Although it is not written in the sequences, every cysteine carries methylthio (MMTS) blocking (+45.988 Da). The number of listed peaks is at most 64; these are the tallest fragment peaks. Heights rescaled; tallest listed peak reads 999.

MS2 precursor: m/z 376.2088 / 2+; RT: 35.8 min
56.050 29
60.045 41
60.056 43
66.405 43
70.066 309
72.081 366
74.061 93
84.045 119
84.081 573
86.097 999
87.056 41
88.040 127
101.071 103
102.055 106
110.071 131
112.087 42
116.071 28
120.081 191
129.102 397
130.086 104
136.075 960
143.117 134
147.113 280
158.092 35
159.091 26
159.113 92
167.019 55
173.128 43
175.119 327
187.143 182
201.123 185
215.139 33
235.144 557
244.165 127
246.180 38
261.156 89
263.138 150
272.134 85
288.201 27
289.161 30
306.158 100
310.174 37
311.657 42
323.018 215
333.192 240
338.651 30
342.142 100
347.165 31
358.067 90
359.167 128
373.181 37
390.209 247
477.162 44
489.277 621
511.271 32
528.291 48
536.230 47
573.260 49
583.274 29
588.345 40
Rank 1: YVVTGGR (prob. 99%)
Elemental formula: C33H54N10O10
Monoisotopic mass: 750.4024 Da
Error: +0.8 ppm
Share of listed intensity explained: 38%
Cleavages seen: 5 of 6
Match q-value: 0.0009
Protein: Ribosomal RNA-processing protein 9 (RRP9, Q06506)
Position in protein: 250-256
Species: Saccharomyces cerevisiae
Neutral mass: 750.403 Da
Order taken from the database: none
Peaks accounted for:
56.050 29 unknown
60.045 41 unknown
60.056 43 unknown
66.405 43 unknown
70.066 309 unknown
72.081 366 Imm-V
74.061 93 Imm-T
84.045 119 unknown
84.081 573 unknown
86.097 999 unknown
87.056 41 unknown
88.040 127 unknown
101.071 103 unknown
102.055 106 unknown
110.071 131 unknown
112.087 42 Imm-R-NH3
116.071 28 unknown
120.081 191 unknown
129.102 397 unknown
130.086 104 unknown
136.075 960 Imm-Y
143.117 134 unknown
147.113 280 unknown
158.092 35 y1-NH3
159.091 26 unknown
159.113 92 unknown
167.019 55 unknown
173.128 43 unknown
175.119 327 y1
187.143 182 unknown
201.123 185 unknown
215.139 33 unknown
235.144 557 a2
244.165 127 unknown
246.180 38 unknown
261.156 89 unknown
263.138 150 b2
272.134 85 y3-NH3
288.201 27 unknown
289.161 30 y3
306.158 100 unknown
310.174 37 unknown
311.657 42 unknown
323.018 215 unknown
333.192 240 unknown
338.651 30 unknown
342.142 100 unknown
347.165 31 unknown
358.067 90 unknown
359.167 128 unknown
373.181 37 y4-NH3
390.209 247 y4
477.162 44 unknown
489.277 621 y5
511.271 32 unknown
528.291 48 unknown
536.230 47 unknown
573.260 49 unknown
583.274 29 unknown
588.345 40 y6

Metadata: Organism: Saccharomyces cerevisiae. Sample details: material: whole cell lysate, affinity pulldown eluate; medium: YPD; time: mid-exponential phase. Peptides were generated by digestion with trypsin. Analysis was carried out on Q Exactive.